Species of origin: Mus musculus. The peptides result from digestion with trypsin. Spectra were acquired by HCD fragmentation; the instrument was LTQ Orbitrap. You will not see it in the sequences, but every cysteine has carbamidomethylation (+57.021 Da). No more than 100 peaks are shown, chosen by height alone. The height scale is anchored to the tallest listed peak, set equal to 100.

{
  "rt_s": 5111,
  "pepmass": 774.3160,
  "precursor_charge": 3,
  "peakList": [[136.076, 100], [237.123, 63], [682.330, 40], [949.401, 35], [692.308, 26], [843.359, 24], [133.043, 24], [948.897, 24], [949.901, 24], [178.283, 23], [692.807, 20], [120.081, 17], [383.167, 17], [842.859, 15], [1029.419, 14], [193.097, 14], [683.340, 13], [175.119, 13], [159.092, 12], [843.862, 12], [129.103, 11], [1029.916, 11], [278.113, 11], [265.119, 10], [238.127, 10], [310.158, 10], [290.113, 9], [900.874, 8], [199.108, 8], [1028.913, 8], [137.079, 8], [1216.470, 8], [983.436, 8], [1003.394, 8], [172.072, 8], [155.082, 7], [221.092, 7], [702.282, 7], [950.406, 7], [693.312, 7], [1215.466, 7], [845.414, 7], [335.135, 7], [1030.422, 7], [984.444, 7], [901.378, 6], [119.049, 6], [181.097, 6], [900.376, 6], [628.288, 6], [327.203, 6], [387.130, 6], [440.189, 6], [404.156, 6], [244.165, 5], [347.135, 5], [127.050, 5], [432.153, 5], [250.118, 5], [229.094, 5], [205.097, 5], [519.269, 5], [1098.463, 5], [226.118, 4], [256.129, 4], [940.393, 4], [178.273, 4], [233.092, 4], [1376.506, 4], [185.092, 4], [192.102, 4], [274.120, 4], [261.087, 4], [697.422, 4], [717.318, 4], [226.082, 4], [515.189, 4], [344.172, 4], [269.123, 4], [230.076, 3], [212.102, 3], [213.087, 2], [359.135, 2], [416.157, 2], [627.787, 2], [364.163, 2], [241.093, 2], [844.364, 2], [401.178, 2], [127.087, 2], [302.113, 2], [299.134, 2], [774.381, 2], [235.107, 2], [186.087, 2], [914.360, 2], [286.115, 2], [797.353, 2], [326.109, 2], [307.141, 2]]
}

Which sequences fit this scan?
TYCPDWDERDWDYGTWR [99%]

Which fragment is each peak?
Imm-C(cam) 133.043
Imm-Y 136.076
Imm-Y 13C 137.079
Imm-W 159.092
y1 175.119
int. PD-CO 185.092
int. YG-CO 193.097
int. PD 213.087
int. YG 221.092
a2 237.123
a2 13C 238.127
b2 265.119
int. DW-CO 274.120
int. DW 302.113
y2-NH3 344.172
int. DER-H2O 383.167
int. DER 401.178
y4 519.269
y9++ 627.787
y5 682.330
y10++ 692.308
y10++ 13C 692.807
y10++ 13C2 693.312
y6 797.353
y12++ 842.859
y12++ 13C 843.359
y12++ 13C2 843.862
y12++ 13C3 844.364
y13++ 900.376
y13++ 13C 900.874
y13++ 13C2 901.378
y14-NH3++ 940.393
y14++ 948.897
y14++ 13C 949.401
y14++ 13C2 949.901
y14++ 13C3 950.406
y7 983.436
y7 13C 984.444
y15++ 1028.913
y15++ 13C 1029.419
y15++ 13C2 1029.916
y15++ 13C3 1030.422
y8 1098.463

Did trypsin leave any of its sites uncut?
1 missed: after R9.

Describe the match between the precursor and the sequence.
Calculated m/z: 774.3166; error: -0.8 ppm.

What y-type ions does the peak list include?
y1, y4, y5, y6, y7, y8, y9, y10, y12, y13, y14 and y15.

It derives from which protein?
Dual specificity protein kinase CLK1 (Clk1, P22518), residues 7 to 23 (not unique: other genes encoding it, 2).